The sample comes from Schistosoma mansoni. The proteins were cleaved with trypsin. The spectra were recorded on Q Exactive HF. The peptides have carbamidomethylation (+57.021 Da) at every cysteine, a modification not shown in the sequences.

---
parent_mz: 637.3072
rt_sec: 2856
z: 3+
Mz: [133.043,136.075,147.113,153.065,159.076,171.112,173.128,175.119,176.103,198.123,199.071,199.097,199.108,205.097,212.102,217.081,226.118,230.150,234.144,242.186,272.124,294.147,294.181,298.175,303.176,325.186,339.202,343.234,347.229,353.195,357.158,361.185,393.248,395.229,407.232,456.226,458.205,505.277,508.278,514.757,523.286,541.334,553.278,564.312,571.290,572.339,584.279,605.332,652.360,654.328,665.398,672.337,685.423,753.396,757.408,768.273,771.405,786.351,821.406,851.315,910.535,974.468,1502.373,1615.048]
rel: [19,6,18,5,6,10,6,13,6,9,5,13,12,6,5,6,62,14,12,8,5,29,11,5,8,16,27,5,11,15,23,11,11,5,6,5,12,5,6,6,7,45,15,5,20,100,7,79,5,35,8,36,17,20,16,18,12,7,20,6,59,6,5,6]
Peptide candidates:
  TPVCLTVTGCSEPTIM(+15.99)K	secure, 99%
Monoisotopic mass: 1908.8995 Da
Bond coverage: 12 of 16
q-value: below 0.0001
Source protein: Putative heat shock protein (G4V8X9)
Taxon: Schistosoma mansoni
Measured neutral mass: 1908.900 Da
Identified fragments: 147.113 = y1 | 294.147 = y2 | 407.232 = y3 | 508.278 = y4 | 605.332 = y5 | 821.406 = y7 | 199.108 = b2 | 298.175 = b3 | 458.205 = b4 | 571.290 = b5 | 672.337 = b6 | 771.405 = b7 | 230.150 = y2-CH4SO | 343.234 = y3-CH4SO | 541.334 = y5-CH4SO | 757.408 = y7-CH4SO | 553.278 = b5-H2O | 654.328 = b6-H2O | 753.396 = b7-H2O | 171.112 = a2 | 357.158 = internal PVC | 133.043 = immonium C(cam)
Likely co-fragmented peptide: KIPTPQVSM(+15.99)PQIPQISK, 3+, precursor 636.69. Ions: 234.144 = y2 | 242.186 = b2 | 347.229 = y3 | 572.339 = y5 | 665.398 = b6 | 685.423 = y6 | 910.535 = y8